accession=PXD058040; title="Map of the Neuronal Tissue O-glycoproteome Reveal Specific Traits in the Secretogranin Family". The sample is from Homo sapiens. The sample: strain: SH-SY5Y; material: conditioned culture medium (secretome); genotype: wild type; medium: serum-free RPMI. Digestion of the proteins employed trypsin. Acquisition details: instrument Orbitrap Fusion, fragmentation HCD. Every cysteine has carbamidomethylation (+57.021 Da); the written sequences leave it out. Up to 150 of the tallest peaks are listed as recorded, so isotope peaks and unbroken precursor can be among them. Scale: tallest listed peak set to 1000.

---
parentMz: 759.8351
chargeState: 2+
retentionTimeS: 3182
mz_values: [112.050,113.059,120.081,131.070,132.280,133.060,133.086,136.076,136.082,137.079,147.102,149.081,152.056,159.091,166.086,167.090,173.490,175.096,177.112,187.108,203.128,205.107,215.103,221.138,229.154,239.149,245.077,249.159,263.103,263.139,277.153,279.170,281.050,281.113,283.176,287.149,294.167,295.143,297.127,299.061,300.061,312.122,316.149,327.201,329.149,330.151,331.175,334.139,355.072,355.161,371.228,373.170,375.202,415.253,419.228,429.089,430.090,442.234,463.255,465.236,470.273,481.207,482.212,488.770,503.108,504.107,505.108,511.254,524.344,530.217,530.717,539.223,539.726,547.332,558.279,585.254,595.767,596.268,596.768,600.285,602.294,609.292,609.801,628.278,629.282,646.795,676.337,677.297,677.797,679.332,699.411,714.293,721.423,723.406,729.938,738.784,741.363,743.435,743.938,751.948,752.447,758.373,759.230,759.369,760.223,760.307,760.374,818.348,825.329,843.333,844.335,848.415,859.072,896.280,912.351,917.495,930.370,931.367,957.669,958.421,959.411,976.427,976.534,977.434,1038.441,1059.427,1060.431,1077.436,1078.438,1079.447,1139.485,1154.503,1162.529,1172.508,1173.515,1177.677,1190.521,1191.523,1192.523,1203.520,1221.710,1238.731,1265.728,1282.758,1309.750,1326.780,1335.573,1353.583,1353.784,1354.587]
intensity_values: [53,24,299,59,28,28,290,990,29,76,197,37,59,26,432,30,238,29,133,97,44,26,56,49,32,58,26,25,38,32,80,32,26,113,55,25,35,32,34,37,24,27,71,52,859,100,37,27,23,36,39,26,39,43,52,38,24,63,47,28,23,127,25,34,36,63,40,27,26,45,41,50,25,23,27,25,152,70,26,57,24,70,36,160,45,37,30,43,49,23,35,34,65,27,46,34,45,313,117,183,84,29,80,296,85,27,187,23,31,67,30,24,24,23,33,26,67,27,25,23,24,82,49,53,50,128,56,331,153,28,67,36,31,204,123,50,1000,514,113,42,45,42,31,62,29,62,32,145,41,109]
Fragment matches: 1190.521: b11, 136.076: Y immonium, 329.149: y2, 1191.523: b11 M+1, 166.086: y1, 1077.436: b10, 120.081: F immonium, 1172.508: b11-H2O, 1078.438: b10 M+1, 1353.583: b12, 1059.427: b10-H2O, 1173.515: b11-H2O M+1, 1192.523: b11 M+2, 1354.587: b12 M+1, 330.151: y2 M+1, 187.108: a2, 277.153: LY internal, 137.079: Y immonium M+1, 316.149: b3, 843.333: b8, 930.370: b9, 442.234: y3, 215.103: b2, 1060.431: b10-H2O M+1, 1203.520: y10, 355.161: b4-H2O, 714.293: b7, 912.351: b9-H2O, 1335.573: b12-H2O, 1162.529: a11, 825.329: b8-H2O, 676.337: y5, 844.335: b8 M+1, 167.090: y1 M+1, 1079.447: b10 M+2, 931.367: b9 M+1, 511.254: SFLY internal, 245.077: DE internal, 373.170: b4, 249.159: LY-CO internal, 585.254: b6
ID: DVTGPDEESFLYF [firm, 99%]
PTMs: none; Elemental formula: C70H95N13O25; Calculated monoisotopic mass: 1517.6562 Da; Precursor mass error: -0.4 ppm; Explained intensity: 51%; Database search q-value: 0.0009; Species: Homo sapiens; Observed mass: 1517.656 Da